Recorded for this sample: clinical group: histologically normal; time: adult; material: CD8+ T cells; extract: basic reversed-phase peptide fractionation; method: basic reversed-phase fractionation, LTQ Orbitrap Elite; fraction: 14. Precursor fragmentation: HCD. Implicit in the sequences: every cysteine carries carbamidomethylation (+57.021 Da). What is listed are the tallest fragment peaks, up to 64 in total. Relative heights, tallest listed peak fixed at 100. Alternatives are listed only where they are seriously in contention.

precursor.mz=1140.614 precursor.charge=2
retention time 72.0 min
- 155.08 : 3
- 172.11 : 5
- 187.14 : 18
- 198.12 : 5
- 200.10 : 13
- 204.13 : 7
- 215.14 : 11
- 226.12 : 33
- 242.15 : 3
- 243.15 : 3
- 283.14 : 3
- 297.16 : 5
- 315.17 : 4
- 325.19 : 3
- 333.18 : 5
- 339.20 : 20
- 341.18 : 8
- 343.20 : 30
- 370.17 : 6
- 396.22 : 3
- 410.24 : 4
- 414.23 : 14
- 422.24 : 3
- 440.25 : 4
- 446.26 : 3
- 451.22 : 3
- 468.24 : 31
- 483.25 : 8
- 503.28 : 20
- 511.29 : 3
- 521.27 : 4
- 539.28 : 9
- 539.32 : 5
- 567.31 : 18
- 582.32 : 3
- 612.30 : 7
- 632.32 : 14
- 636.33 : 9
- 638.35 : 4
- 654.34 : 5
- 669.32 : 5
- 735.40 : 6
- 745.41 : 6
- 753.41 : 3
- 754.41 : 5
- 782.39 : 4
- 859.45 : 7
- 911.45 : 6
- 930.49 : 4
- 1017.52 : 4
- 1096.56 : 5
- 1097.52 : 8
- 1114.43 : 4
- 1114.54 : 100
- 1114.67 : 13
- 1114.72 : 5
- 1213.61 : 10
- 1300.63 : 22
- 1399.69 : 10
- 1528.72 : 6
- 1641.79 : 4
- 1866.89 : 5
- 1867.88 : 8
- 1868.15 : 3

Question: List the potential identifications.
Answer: TIQAPQLEVSVPSANIEGLEGK
Estimated confidence: 99%
Other contenders: n/a

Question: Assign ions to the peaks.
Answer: 187.14 -> a2 | 204.13 -> y2 | 215.14 -> b2 | 297.16 -> internal QAP | 315.17 -> y3-H2O | 325.19 -> b3-H2O | 333.18 -> y3 | 339.20 -> internal PQL | 343.20 -> b3 | 370.17 -> internal PSAN | 396.22 -> b4-H2O | 410.24 -> internal IQAP | 414.23 -> b4 | 446.26 -> y4 | 468.24 -> internal PQLE | 483.25 -> internal PSANI | 503.28 -> y5 | 511.29 -> b5 | 567.31 -> internal PQLEV | 612.30 -> internal PSANIE | 632.32 -> y6 | 654.34 -> internal PQLEVS | 735.40 -> b7-NH3 | 745.41 -> y7 | 859.45 -> y8 | 930.49 -> y9 | 1017.52 -> y10 | 1096.56 -> y11-H2O

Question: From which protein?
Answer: Neuroblast differentiation-associated protein AHNAK (AHNAK, Q09666), residues 348 to 369.

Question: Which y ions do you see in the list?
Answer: y2, y3, y4, y5, y6, y7, y8, y9 and y10.

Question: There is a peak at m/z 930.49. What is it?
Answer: m/z 930.49 is y9: the last 9 residues (ANIEGLEGK), charge 1+.